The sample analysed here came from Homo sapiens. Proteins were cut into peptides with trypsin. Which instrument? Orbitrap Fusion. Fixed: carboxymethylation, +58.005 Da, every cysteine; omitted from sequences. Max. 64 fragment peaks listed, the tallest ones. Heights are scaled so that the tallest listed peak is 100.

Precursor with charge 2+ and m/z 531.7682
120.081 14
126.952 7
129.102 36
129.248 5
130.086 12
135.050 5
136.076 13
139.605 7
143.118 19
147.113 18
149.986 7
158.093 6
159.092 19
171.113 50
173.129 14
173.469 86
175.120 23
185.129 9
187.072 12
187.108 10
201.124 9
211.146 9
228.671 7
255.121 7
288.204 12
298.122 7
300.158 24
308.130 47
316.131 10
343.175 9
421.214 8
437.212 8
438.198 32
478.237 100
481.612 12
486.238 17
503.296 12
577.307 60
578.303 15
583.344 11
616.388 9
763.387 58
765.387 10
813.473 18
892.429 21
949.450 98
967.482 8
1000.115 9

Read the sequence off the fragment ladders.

Precursor at m/z 531.7682 and 2+, hence neutral mass 1061.522 Da.

y series, C-terminal end first, starting from the mass of water plus a proton (19.018):
y1 147.113: +128.095 = K
y2 308.130: +161.017 = C(+58.01)
y3 421.214: +113.084 = L/I
y4 478.237: +57.023 = G
y5 577.307: +99.070 = V
y6 763.387: +186.080 = W
y7 892.429: +129.042 = E
y8 949.450: +57.021 = G
The whole peptide (MH+) lies 113.08 above the last y ion, matching L/I

Take a proton (1.007) as the start and read the b series from the N-terminus:
b2 171.113: +170.106 = a gap that may be A + V, or G + L/I (this step gives no order)
b3 300.158: +129.045 = E
b4 486.238: +186.080 = W

Spectrum assigned to LGEWVGLCK (calc. 1061.522 Da). The masses do not tell L from I, so that choice is not read from the ladders.

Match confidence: almost certain, 99%
Fragment ions: 129.10: y(1)-18, 130.09: y(1)-17, 143.12: a(2), 147.11: y(1), 159.09: Imm-W, 171.11: b(2), 187.07: internal GE, 298.12: internal EW-18, 300.16: b(3), 308.13: y(2), 316.13: internal EW, 421.21: y(3), 478.24: y(4), 486.24: b(4), 577.31: y(5), 763.39: y(6), 892.43: y(7), 949.45: y(8)